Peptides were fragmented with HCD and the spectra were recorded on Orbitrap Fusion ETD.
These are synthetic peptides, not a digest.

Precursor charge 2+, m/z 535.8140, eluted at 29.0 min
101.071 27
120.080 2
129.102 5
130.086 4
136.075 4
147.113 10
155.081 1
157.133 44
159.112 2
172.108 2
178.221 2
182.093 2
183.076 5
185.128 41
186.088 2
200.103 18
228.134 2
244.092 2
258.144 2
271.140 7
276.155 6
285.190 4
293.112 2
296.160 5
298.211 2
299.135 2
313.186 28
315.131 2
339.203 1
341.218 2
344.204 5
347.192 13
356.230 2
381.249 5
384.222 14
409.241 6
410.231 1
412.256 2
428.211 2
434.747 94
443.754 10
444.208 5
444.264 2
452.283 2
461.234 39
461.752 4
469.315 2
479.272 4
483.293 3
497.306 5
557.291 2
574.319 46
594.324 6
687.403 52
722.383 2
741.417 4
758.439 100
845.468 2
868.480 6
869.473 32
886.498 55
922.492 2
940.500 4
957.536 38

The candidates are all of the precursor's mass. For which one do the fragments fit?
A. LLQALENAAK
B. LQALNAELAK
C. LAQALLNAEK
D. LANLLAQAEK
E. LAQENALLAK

Option C.

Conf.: 0.99
Fragment ions: immonium Q 101.071; y1-H2O 129.102; y1-NH3 130.086; y1 147.113; a2 157.133; AQ-CO internal 172.108; b2 185.128; NA internal 186.088; AQ internal 200.103; LN internal 228.134; y2-H2O 258.144; AQA internal 271.140; y2 276.155; a3 285.190; b3-NH3 296.160; ALL internal 298.211; b3 313.186; NAE internal 315.131; LLN internal 341.218; y6(2+) 344.204; y3 347.192; a4 356.230; b4 384.222; ALLN internal 412.256; LNAE internal 428.211; y8-H2O(2+) 434.747; y8(2+) 443.754; y4-NH3 444.208; y8(2+) 13C 444.264; y4 461.234; a5 469.315; y9(2+) 479.272; b5 497.306; y5-NH3 557.291; y5 574.319; y6 687.403; y7-NH3 741.417; y7 758.439; y8-H2O 868.480; y8-NH3 869.473; y8 886.498; y9-NH3 940.500; y9 957.536